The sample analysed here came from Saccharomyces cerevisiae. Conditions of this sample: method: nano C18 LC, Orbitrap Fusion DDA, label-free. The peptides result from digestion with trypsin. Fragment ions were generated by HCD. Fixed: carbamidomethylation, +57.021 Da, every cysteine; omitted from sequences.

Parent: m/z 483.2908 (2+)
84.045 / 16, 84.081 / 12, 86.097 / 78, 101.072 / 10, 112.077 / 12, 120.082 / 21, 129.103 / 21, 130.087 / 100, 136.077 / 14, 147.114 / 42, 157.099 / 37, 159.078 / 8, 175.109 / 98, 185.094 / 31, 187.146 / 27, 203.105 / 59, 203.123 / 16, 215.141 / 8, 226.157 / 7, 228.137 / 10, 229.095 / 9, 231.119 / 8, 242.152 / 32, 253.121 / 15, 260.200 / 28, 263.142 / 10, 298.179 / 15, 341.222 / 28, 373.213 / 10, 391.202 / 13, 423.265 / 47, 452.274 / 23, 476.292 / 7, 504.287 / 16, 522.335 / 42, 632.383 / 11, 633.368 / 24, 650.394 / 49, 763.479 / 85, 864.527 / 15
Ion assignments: 84.081 (imm(K-NH3)), 86.097 (imm(L/I)), 129.103 (y1-H2O), 130.087 (y1-NH3), 136.077 (imm(Y)), 147.114 (y1), 260.200 (y2), 423.265 (y3), 864.527 (y7)
Hits:
1. TNLLTYIK (95%)
Molecular formula: C45H76N10O13
Calculated monoisotopic mass: 964.5593 Da
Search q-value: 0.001
From protein: Sporulation-specific protein 74 (SPO74, P45819)
Location: 178-185
Taxon: Saccharomyces cerevisiae
Stretches of unproven order: N2-T5